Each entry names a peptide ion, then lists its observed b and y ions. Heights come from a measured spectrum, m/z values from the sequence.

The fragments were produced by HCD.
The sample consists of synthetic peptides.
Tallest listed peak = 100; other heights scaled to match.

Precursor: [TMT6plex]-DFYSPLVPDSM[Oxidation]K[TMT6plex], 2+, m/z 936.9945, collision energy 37
345.197 93 b(1)
376.276 38 y(1)
461.249 2 y(6)^2
492.266 80 b(2)
523.311 2 y(2)
610.343 18 y(3)
655.329 86 b(3)
725.370 5 y(4)
742.361 100 b(4)
822.423 34 y(5)
839.414 11 b(5)
921.491 4 y(6)
952.498 75 b(6)
1051.566 57 b(7)
1131.628 5 y(8)
1218.660 2 y(9)
1263.646 9 b(9)

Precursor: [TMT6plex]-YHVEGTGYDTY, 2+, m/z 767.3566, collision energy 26
182.081 7 y(1)
283.129 14 y(2)
393.234 4 b(1)
398.156 2 y(3)
408.216 6 b(5)^2
458.740 11 b(6)^2
487.251 32 b(7)^2
530.292 22 b(2)
568.782 13 b(8)^2
626.296 100 b(9)^2
629.361 25 b(3)
676.820 32 b(10)^2
758.403 44 b(4)
776.310 4 y(7)
815.425 15 b(5)
905.352 2 y(8)
916.473 17 b(6)
973.494 23 b(7)
1136.557 20 b(8)
1251.584 26 b(9)
1352.632 2 b(10)

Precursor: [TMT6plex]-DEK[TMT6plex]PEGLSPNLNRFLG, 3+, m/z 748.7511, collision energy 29
345.197 26 b(1)
416.252 61 b(3)^2
465.761 8 y(8)^2
474.240 19 b(2)
529.300 82 b(5)^2
557.811 19 b(6)^2
614.353 60 b(7)^2
657.869 100 b(8)^2
707.378 10 y(13)^2
763.417 24 b(10)^2
819.959 15 b(11)^2
876.980 10 b(12)^2
886.007 21 y(14)^2
930.516 47 y(8)
950.528 28 y(15)^2
1017.548 25 y(9)
1130.632 10 y(10)
1187.653 26 y(11)
1413.749 12 y(13)

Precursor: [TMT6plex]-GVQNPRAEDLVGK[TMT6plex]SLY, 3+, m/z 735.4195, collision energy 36
182.081 4 y(1)
287.192 16 b(1)
386.260 18 b(2)
441.261 9 b(6)^2
514.319 24 b(3)
541.301 15 b(8)^2
598.815 100 b(9)^2
628.362 59 b(4)
655.357 5 b(10)^2
704.891 6 b(11)^2
725.414 4 b(5)
739.455 5 y(4)
788.948 8 y(12)^2
796.477 31 y(5)
895.545 11 y(6)
1008.629 29 y(7)
1123.656 6 y(8)
1196.622 9 b(9)

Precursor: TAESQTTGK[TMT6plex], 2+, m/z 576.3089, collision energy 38
173.092 62 b(2)
302.135 21 b(3)
376.276 17 y(1)
389.167 6 b(4)
433.297 80 y(2)
534.345 82 y(3)
635.393 100 y(4)
763.451 19 y(5)
850.483 33 y(6)
979.526 10 y(7)

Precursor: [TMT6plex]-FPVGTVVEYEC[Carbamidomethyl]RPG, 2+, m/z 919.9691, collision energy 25
173.092 5 y(2)
377.239 100 b(1)
474.291 2 b(2)
489.224 18 y(4)
573.360 9 b(3)
618.266 3 y(5)
630.381 5 b(4)
731.429 5 b(5)
731.853 14 y(13)^2
781.330 14 y(6)
830.497 6 b(6)
833.927 32 b(12)^2
910.372 4 y(7)
929.566 5 b(7)
1009.441 7 y(8)
1058.608 11 b(8)
1108.509 3 y(9)
1209.557 4 y(10)
1266.578 6 y(11)
1350.714 11 b(10)
1462.699 55 y(13)

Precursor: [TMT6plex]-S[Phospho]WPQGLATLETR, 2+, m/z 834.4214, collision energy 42
175.119 56 y(1)
276.167 100 y(2)
397.169 34 b(1)
405.209 7 y(3)
518.293 10 y(4)
543.301 2 y(10)^2
583.248 2 b(2)
619.341 11 y(5)
690.378 13 y(6)
803.462 6 y(7)
808.359 3 b(4)
860.484 21 y(8)
865.381 7 b(5)
988.542 6 y(9)
1085.595 46 y(10)
1271.674 7 y(11)

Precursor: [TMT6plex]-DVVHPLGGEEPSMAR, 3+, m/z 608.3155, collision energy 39
175.119 9 y(1)
246.156 2 y(2)
340.700 34 b(4)^2
345.197 17 b(1)
377.197 1 y(3)
389.226 6 b(5)^2
444.266 46 b(2)
445.768 2 b(6)^2
464.229 2 y(4)
474.279 2 b(7)^2
502.790 2 b(8)^2
543.334 100 b(3)
561.281 35 y(5)
567.311 4 b(9)^2
572.277 5 y(11)^2
631.833 5 b(10)^2
680.393 36 b(4)
690.324 10 y(6)
819.367 3 y(7)
876.388 8 y(8)
933.409 57 y(9)
1046.494 19 y(10)
1143.546 12 y(11)

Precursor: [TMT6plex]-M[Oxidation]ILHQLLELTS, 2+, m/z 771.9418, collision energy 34
207.098 5 y(2)
320.182 1 y(3)
377.206 2 b(1)
434.749 100 b(5)^2
490.290 4 b(2)
491.291 78 b(6)^2
547.833 38 b(7)^2
603.374 11 b(3)
612.355 71 b(8)^2
668.897 11 b(9)^2
719.420 2 b(10)^2
740.433 18 b(4)
868.491 6 b(5)
981.575 3 b(6)
1094.659 1 b(7)
1223.702 1 b(8)